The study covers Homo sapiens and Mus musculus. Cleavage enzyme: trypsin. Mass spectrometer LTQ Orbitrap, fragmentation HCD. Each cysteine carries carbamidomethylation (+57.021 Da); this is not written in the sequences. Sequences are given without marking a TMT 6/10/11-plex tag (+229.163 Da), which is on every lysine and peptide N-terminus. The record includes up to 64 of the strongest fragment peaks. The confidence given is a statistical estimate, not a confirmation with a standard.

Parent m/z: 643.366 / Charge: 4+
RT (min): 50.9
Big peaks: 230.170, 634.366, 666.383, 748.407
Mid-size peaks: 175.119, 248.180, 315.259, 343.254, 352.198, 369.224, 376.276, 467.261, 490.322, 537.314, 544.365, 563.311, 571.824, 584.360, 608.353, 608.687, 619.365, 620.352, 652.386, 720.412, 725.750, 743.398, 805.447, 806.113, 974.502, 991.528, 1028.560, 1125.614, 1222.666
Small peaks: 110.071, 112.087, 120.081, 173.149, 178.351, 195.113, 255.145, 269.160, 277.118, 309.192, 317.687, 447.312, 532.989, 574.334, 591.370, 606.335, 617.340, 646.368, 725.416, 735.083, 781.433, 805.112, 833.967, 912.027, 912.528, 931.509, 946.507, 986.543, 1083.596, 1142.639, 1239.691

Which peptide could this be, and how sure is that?
LFEEPEKPPPTGRPPAPPR
Confidence in the match: 99%

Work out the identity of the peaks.
| m/z | ion |
|---|---|
| 175.119 | y1 |
| 369.224 | y3 |
| 537.314 | y5 |
| 269.160 | y5^2 |
| 634.366 | y6 |
| 317.687 | y6^2 |
| 1142.639 | y11 |
| 571.824 | y11^2 |
| 1239.691 | y12 |
| 620.352 | y12^2 |
| 532.989 | y13^3 |
| 912.027 | y15^2 |
| 608.353 | y15^3 |
| 743.398 | y18^3 |
| 343.254 | b1 |
| 490.322 | b2 |
| 619.365 | b3 |
| 748.407 | b4 |
| 974.502 | b6 |
| 666.383 | b7^2 |
| 646.368 | b13^3 |
| 255.145 | y2-17 |
| 352.198 | y3-17 |
| 617.340 | y6-17 |
| 931.509 | y9-17 |
| 1028.560 | y10-17 |
| 1125.614 | y11-17 |
| 563.311 | y11-17^2 |
| 1222.666 | y12-17 |
| 315.259 | a1 |
| 591.370 | a3 |
| 720.412 | a4 |
| 946.507 | a6 |
| 195.113 | internal PP |
| 277.118 | internal FE |
| 584.360 | internal PEK |
| 606.335 | internal PPPTGR |
| 112.087 | Imm-R-17 |
| 120.081 | Imm-F |
| 230.170 | cleaved tag |
| 608.687 | y15^3+i |
| 912.528 | y15^2+i |

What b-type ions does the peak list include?
b1, b2, b3, b4, b6, b7 and b13.

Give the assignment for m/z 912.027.
The ion y15^2 gives the peak at m/z 912.027; it corresponds to the last 15 residues (PEKPPPTGRPPAPPR), charge 2+.